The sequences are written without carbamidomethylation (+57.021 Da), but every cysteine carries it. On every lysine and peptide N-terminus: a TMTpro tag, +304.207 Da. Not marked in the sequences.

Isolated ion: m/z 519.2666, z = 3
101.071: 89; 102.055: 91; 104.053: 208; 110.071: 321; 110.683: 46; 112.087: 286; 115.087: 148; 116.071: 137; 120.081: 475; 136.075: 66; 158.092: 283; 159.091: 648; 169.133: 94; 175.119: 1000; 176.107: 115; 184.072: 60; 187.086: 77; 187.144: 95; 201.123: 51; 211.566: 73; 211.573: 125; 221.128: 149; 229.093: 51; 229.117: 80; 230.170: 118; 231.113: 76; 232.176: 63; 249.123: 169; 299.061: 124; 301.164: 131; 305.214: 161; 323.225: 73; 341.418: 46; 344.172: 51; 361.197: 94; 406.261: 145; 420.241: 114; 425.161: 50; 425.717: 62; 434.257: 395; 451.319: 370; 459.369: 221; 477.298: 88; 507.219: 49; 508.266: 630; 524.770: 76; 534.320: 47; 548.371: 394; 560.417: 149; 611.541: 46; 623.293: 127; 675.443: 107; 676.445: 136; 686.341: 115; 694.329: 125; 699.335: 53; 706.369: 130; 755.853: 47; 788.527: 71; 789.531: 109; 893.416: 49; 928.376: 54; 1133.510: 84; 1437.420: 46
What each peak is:
y1 +R 175.119
y2 +W 361.197
y3 +F 508.266
y4 +D 623.293
y5 +A 694.329
y6++ +R 425.717
b1 +T 406.261
b2 +A 477.298
b3 +G 534.320
b5 +GD 706.369
b8++ +RAD 524.770
y1-NH3 158.092
y2-NH3 344.172
y10-NH3 1133.510
R-NH3 immonium 112.087
F immonium 120.081
W immonium 159.091
cleaved tag 305.214
ID: TAGGDRADFWR
How sure: 0.90
Modifications: only the fixed ones
Molecular formula: C62[13C]7H103N19[15N]2O20
Theoretical neutral mass: 1554.7864 Da
Backbone bonds with an ion: 9 of 10
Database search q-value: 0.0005
From protein: Tight junction protein 1 (TJP1, Q07157)
Taxon: Homo sapiens
Neutral mass: 1554.778 Da
Stretches of unproven order: G4-D5

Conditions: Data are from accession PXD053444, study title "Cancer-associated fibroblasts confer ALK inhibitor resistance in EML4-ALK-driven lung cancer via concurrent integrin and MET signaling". Species of origin: Homo sapiens. Experimental condition: run type: fraction series; extract: whole proteome (no phospho-enrichment); tmt channels: vehicle (DMSO) or ALK inhibitor (AL1), monoculture or coculture with fibroblasts, 4 replicates each; fraction: 11. The digest was prepared with trypsin. The measurements used Q Exactive as the mass spectrometer and HCD for fragmentation.